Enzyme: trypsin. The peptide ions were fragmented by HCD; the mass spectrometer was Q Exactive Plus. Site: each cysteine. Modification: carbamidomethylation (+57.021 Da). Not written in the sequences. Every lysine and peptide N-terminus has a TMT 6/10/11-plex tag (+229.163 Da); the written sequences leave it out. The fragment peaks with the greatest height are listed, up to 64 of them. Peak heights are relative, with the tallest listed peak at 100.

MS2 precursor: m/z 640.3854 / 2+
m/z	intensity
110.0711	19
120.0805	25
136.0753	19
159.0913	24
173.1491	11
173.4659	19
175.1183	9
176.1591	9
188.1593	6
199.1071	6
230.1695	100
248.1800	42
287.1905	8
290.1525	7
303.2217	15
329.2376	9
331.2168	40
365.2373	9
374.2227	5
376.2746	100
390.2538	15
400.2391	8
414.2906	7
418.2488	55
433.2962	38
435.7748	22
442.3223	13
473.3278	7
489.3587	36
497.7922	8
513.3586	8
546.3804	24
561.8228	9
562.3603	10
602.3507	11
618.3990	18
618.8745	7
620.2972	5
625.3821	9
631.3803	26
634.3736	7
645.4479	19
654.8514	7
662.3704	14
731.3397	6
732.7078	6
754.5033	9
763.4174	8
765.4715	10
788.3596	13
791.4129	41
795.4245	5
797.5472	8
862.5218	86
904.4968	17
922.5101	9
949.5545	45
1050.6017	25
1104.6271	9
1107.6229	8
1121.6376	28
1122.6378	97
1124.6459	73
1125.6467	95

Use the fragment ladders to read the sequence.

Neutral precursor mass: 1278.756 Da, from m/z 640.3854 at charge 2+.

y series read C-terminus first; origin at water plus a proton (19.018):
y1 376.2746: +357.2568 = K(+229.16)
y2 489.3587: +113.0841 = L/I
y3 618.3990: +129.0403 = E
y4 765.4715: +147.0725 = F
y5 862.5218: +97.0503 = P
y6 949.5545: +87.0327 = S
Taking the last y ion from MH+ leaves 330.21 = T with the terminal +229.16

b fragments, read from the N-terminus, starting with one proton (1.007):
b1 331.2168: +330.2095 = T with the terminal +229.16
b2 418.2488: +87.0320 = S
b4 662.3704: +244.1216 = a gap that could be F + P, or L/I + M
b5 791.4129: +129.0425 = E
b6 904.4968: +113.0839 = L/I
MH+ - H2O - last b ion: 357.26 = K(+229.16)

Record: peptide TSPFELK, matched; mass 1278.759 Da, calculated. These steps cannot tell L from I.

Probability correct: 0.99
Matched peaks: 376.2746 -> y1 +K; 489.3587 -> y2 +L; 618.3990 -> y3 +E; 765.4715 -> y4 +F; 862.5218 -> y5 +P; 949.5545 -> y6 +S; 331.2168 -> b1 +T; 418.2488 -> b2 +S; 662.3704 -> b4 +PF; 791.4129 -> b5 +E; 904.4968 -> b6 +L; 400.2391 -> b2-H2O; 303.2217 -> a1; 390.2538 -> a2; 634.3736 -> a4; 763.4174 -> a5; 631.3803 -> parent-H2O²⁺; 120.0805 -> Imm-F; 230.1695 -> tag ion